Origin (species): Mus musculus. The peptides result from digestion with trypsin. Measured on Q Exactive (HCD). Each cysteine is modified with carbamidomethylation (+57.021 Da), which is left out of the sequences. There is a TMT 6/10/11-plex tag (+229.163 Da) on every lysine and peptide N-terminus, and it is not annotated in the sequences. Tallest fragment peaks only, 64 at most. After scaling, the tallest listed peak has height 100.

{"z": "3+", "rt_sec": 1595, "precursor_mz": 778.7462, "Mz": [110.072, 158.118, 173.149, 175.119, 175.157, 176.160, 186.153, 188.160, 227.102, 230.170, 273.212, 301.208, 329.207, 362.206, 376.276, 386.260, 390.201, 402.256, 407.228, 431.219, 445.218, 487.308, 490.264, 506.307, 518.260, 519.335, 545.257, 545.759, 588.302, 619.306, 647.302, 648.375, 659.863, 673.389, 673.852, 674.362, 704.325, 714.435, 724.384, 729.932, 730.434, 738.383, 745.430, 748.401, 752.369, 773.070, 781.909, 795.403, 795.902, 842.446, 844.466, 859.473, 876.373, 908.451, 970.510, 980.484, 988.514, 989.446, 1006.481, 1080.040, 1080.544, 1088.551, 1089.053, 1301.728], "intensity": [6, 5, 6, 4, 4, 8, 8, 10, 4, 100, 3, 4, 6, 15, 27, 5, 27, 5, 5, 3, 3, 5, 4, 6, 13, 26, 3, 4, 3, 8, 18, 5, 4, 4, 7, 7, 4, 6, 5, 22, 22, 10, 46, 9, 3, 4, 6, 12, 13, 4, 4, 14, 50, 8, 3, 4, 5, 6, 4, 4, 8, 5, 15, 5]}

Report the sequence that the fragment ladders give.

The precursor at m/z 778.7462, charge 3+, has a neutral mass of 2333.217 Da.

y ions read from the C-terminal end; the starting point is water plus a proton (19.018):
y1 376.276: +357.258 = K(+229.16)
y2 519.335: +143.059 = E(+14.02)
y3 648.375: +129.040 = E
y4 745.430: +97.055 = P
y5 859.473: +114.043 = N
y6 988.514: +129.041 = E
The last y ion falls 1345.71 short of MH+, which corresponds to an unread stretch

b ladder, read from the N-terminal end, beginning with a proton (1.007):
b1 390.201: +389.194 = C(+57.02) with the terminal +229.16
b2 518.260: +128.059 = Q
b3 647.302: +129.042 = E
b4 704.325: +57.023 = G
b6 876.373: +172.048 = possibly D + G

From b 876.373, y 988.514 and the neutral mass: 470.34 = possibly K(+229.16) + L/I

Partial sequence: CQEG[172.048][470.34]ENPEE[Methyl]K.

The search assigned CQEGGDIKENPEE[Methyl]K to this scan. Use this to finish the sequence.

172.048 = GD (calculated 172.048)
470.34 = IK[TMT6plex] (calculated 470.342)
The whole peptide comes to 2333.214 Da, against 2333.217 measured.

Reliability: 0.85
Peak annotations:
  230.170 intact tag
  876.373 b6
  745.430 y4
  376.276 y1
  390.201 b1
  519.335 y2
  730.434 y8++ 13C
  729.932 y8++
  647.302 b3
  362.206 a1
  859.473 y5
  795.902 b10++ 13C
  518.260 b2
  795.403 b10++
  738.383 b9++
  908.451 b12++
  619.306 a3
  714.435 internal IKEN
  988.514 y6
  487.308 internal KE
  648.375 y3
  842.446 y5-NH3
  844.466 y11++
  490.264 a2
  773.070 precursor-NH3+++
  673.389 y7++
  227.102 internal PE
  704.325 b4
  970.510 y6-H2O